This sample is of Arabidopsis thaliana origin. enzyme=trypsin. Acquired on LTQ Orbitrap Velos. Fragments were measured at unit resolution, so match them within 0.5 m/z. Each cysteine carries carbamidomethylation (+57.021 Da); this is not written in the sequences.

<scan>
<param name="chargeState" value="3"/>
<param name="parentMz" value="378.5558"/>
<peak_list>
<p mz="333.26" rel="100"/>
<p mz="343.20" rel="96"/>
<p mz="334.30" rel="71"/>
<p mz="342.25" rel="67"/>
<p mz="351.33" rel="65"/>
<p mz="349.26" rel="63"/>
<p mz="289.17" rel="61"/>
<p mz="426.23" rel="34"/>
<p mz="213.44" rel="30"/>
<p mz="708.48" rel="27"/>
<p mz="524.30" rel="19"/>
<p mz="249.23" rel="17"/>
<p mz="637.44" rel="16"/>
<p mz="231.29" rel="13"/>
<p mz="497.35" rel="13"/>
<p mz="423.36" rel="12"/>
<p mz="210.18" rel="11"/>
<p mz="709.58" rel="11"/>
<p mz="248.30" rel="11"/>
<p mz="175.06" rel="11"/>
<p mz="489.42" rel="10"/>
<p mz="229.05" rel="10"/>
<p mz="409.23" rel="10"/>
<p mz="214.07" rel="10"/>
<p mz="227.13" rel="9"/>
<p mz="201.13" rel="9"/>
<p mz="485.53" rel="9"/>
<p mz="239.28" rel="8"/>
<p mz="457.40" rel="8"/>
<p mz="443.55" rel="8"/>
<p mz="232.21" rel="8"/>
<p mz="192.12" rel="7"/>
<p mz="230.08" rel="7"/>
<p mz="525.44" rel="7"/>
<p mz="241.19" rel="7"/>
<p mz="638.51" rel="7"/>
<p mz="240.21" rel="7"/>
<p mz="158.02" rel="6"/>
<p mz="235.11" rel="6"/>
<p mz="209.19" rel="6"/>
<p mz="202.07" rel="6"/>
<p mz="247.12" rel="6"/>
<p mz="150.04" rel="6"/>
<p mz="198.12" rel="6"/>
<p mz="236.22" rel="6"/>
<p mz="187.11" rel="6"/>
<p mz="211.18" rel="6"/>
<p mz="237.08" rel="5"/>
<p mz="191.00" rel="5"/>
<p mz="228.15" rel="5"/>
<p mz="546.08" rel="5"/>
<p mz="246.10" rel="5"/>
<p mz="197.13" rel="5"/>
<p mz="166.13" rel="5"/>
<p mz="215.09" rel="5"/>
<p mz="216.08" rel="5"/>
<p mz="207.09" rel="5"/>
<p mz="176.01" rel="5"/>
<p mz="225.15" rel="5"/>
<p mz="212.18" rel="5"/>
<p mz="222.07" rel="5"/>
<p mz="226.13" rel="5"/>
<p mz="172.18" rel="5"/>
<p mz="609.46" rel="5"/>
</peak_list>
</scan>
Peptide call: (+26)-LRVEIAHGGR
Certainty: 40%
Could also be: (+26)-LRVELAHGGR 40%
Precursor neutral mass: 1132.646 Da
Fragment assignments (top candidate): 175.06 (y1) | 214.07 (y2-H2O or y4^2) | 249.23 (y5^2) | 289.17 (y3) | 409.23 (y4-NH3) | 423.36 (b7^2) | 426.23 (y4) | 497.35 (y5) | 524.30 (b4) | 525.44 (b4+i) | 637.44 (b5) | 638.51 (b5+i) | 708.48 (b6) | 709.58 (b6+i)